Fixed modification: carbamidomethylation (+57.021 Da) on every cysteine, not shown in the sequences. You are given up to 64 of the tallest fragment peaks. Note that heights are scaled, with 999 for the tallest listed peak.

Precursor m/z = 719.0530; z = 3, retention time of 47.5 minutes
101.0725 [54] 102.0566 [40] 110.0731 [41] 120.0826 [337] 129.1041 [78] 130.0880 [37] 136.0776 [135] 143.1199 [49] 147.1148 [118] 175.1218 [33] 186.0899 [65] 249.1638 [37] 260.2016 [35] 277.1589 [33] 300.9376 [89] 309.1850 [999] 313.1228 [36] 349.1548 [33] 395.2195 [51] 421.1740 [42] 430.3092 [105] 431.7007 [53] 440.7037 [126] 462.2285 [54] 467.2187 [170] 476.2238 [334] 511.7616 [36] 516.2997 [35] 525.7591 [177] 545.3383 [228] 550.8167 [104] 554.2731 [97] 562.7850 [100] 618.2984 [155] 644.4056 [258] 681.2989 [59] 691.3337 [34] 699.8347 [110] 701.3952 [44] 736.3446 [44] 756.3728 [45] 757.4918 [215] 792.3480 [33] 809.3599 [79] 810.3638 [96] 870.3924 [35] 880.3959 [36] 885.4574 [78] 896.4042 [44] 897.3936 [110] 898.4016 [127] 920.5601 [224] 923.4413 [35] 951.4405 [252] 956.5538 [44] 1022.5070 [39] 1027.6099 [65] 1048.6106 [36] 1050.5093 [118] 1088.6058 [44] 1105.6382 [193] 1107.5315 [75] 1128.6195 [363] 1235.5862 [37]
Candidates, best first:
1. THRPEDGSAVGQYLVN[Deamidated]GLIK | secure, 99%
PTMs: deamidation on N16 | Precursor mass error: +14.0 ppm | Protein match: Flavocytochrome c (RAK27_07835, A0AAW9K2B2) | Residues: 182-201 | Neutral mass: 2154.137 Da | Order not fixed by the main ion series: T1-R3, P4-D6, G7-S8, G17-L18
Ions assigned:
101.0725 [54] [imm Q] 102.0566 [40] [imm E] 110.0731 [41] [imm H] 120.0826 [337] [?] 129.1041 [78] [y1-H2O] 130.0880 [37] [y1-NH3] 136.0776 [135] [imm Y] 143.1199 [49] [?] 147.1148 [118] [y1] 175.1218 [33] [?] 186.0899 [65] [int. GQ] 249.1638 [37] [int. YL-CO] 260.2016 [35] [y2] 277.1589 [33] [int. YL] 300.9376 [89] [?] 309.1850 [999] [?] 313.1228 [36] [?] 349.1548 [33] [int. GQY] 395.2195 [51] [b3] 421.1740 [42] [?] 430.3092 [105] [y4] 431.7007 [53] [b8-H2O++] 440.7037 [126] [b8++] 462.2285 [54] [?] 467.2187 [170] [b9-H2O++] 476.2238 [334] [b9++] 511.7616 [36] [?] 516.2997 [35] [y9-NH3++] 525.7591 [177] [b10++] 545.3383 [228] [y5] 550.8167 [104] [?] 554.2731 [97] [b11++] 562.7850 [100] [?] 618.2984 [155] [b12++] 644.4056 [258] [y6] 681.2989 [59] [?] 691.3337 [34] [?] 699.8347 [110] [b13++] 701.3952 [44] [y14-H2O++] 736.3446 [44] [b6] 756.3728 [45] [b14++] 757.4918 [215] [y7] 792.3480 [33] [?] 809.3599 [79] [?] 810.3638 [96] [?] 870.3924 [35] [?] 880.3959 [36] [b8] 885.4574 [78] [?] 896.4042 [44] [?] 897.3936 [110] [?] 898.4016 [127] [?] 920.5601 [224] [y8] 923.4413 [35] [a9] 951.4405 [252] [b9] 956.5538 [44] [?] 1022.5070 [39] [a10] 1027.6099 [65] [?] 1048.6106 [36] [y9] 1050.5093 [118] [b10] 1088.6058 [44] [y10-NH3] 1105.6382 [193] [y10] 1107.5315 [75] [b11] 1128.6195 [363] [?] 1235.5862 [37] [b12]

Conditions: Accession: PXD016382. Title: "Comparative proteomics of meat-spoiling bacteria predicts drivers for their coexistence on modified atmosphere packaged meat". Sample conditions: material: bacterial cells; medium: meat simulation medium; time: exponential growth phase. Protease for the digest: trypsin. Acquisition details: instrument Q Exactive HF-X, fragmentation HCD.